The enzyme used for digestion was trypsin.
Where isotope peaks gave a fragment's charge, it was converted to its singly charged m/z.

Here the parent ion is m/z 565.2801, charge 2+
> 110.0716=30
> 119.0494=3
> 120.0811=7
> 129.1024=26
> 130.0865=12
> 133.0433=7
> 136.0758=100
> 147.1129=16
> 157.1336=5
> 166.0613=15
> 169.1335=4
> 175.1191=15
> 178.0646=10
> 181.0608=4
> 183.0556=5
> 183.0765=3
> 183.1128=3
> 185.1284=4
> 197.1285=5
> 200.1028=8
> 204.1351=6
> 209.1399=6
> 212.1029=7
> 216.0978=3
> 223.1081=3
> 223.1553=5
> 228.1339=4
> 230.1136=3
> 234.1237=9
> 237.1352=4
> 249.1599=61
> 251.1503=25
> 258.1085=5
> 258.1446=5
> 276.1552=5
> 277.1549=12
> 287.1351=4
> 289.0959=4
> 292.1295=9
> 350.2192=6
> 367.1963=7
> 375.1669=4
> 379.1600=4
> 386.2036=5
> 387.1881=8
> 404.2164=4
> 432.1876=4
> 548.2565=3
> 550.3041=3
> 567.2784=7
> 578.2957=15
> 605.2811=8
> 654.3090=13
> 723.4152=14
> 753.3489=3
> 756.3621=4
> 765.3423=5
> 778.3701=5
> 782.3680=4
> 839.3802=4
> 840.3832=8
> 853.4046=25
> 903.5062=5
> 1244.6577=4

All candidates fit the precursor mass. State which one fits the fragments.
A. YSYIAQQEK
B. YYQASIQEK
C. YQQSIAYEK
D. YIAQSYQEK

YIAQSYQEK, listed as D. The matched b and y ions number 3 for A, 3 for B, 3 for C and 8 for D.

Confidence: very high, 99%
Fragment annotation: [(136.0758, "imm Y"), (249.1599, "a2"), (129.1024, "y1-H2O"), (853.4046, "y7"), (147.1129, "y1"), (654.3090, "y5"), (277.1549, "b2"), (130.0865, "y1-NH3"), (292.1295, "internal YQ"), (387.1881, "y3-NH3"), (200.1028, "internal AQ"), (567.2784, "y4"), (258.1446, "y2-H2O"), (386.2036, "y3-H2O"), (276.1552, "y2"), (765.3423, "y6-NH3"), (258.1085, "internal QE"), (157.1336, "internal IA-CO"), (379.1600, "internal QSY"), (287.1351, "internal AQS"), (782.3680, "y6"), (404.2164, "y3"), (185.1284, "internal IA"), (216.0978, "internal QS"), (230.1136, "internal QE-CO")]